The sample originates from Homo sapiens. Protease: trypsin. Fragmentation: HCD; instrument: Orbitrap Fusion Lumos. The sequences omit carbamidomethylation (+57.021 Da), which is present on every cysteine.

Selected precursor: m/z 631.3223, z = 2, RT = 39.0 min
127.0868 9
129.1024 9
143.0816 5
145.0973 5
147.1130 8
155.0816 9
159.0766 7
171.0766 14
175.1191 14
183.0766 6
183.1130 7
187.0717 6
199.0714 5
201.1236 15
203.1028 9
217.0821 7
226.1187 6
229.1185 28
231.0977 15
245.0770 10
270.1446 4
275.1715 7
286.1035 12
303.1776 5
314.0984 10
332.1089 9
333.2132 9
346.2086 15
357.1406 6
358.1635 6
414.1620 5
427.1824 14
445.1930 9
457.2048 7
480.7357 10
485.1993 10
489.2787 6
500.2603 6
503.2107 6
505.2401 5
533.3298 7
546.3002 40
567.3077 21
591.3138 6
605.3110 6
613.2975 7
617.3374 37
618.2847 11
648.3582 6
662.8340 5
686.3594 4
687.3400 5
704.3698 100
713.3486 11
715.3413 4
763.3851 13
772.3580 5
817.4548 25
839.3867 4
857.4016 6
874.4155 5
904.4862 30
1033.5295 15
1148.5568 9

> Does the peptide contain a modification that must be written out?
Modifications to report: none.

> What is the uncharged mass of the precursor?
The expression (m/z − 1.00728) × 2 evaluates to 1260.630 Da.

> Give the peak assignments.
int(SA) = 159.0766, y(1) = 175.1191, int(ES-H2O) = 199.0714, a(2) = 201.1236, int(ES) = 217.0821, b(2) = 229.1185, int(DE) = 245.0770, y(2) = 303.1776, int(DES-H2O) = 314.0984, int(DES) = 332.1089, b(3) = 358.1635, b(4)-H2O = 427.1824, b(4) = 445.1930, y(4) = 489.2787, y(5) = 546.3002, y(6) = 617.3374, y(7)-H2O = 686.3594, y(7)-NH3 = 687.3400, y(7) = 704.3698, y(8) = 817.4548, y(9) = 904.4862, y(10) = 1033.5295, y(11) = 1148.5568

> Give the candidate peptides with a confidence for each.
LDESLSAGSVQR
Estimated confidence: very strong

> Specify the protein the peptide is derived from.
Anosmin-1 (ANOS1, P23352), residues 35 to 46.